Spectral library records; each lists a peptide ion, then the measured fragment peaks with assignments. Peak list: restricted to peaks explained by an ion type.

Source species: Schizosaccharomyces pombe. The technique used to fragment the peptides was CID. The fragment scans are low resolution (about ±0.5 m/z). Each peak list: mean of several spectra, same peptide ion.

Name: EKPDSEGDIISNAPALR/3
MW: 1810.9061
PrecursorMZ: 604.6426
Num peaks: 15
456.30 100 y4
527.40 31 y5
533.90 25 b10-H2O++
543.00 30 b10++
564.20 19 y11++
577.30 27 b11-H2O++
586.20 56 b11++
641.40 43 y6
678.80 44 b13++
728.40 85 y7
778.10 19 y15++
819.60 22 b16++
841.50 22 y8
953.40 19 b9-H2O
971.40 19 b9
Confidence in the match: 99%